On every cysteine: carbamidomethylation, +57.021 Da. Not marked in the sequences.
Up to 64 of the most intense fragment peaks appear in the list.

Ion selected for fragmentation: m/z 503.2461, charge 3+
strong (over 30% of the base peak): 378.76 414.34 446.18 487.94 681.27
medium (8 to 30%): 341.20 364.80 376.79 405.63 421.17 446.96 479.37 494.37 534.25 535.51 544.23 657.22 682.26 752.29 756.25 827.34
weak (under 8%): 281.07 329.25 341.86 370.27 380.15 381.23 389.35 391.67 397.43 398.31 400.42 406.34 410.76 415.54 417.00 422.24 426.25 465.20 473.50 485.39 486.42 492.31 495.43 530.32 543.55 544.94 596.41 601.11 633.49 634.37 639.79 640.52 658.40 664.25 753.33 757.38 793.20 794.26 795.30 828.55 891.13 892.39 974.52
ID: CRPENVAFLNCK
Posterior probability: 0.99
Chemical formula: C63H102N20O19S2
Calculated monoisotopic mass: 1506.7072 Da
Precursor mass error: +6.2 ppm
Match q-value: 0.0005
Source protein: Os03g0295500 protein (Os03g0295500, A0A8J8XUQ9)
Protein positions: 32-43
Species: Oryza sativa
Neutral mass: 1506.716 Da
Order not fixed by the main ion series: C1-N5, N10-K12
Peak annotations:
| m/z | ion |
|---|---|
| 329.25 | b5++ |
| 341.20 | y5++ |
| 376.79 | y6++ |
| 378.76 | b6++ |
| 405.63 | b7-NH3++ or b7-H2O++ |
| 414.34 | b7++ |
| 421.17 | y3 |
| 422.24 | y3 13C |
| 426.25 | y7++ |
| 487.94 | b8++ |
| 534.25 | y4 |
| 535.51 | b9-H2O++ |
| 544.23 | b9++ |
| 657.22 | b5 |
| 658.40 | b5 13C |
| 681.27 | y5 |
| 682.26 | y5 13C |
| 752.29 | y6 |
| 753.33 | y6 13C |
| 756.25 | b6 |
| 757.38 | b6 13C |
| 827.34 | b7 |
| 974.52 | b8 |

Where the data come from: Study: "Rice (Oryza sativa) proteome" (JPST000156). Origin (species): Oryza sativa. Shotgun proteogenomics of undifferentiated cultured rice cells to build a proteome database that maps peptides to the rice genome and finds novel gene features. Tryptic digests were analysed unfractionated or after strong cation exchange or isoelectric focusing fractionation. Recorded for this sample: material: undifferentiated cultured cells; extract: tryptic digest; fraction: IEF fraction 5. Digestion of the proteins employed trypsin. The instrument used was LTQ Orbitrap. The fragment scans are low resolution (about ±0.5 m/z).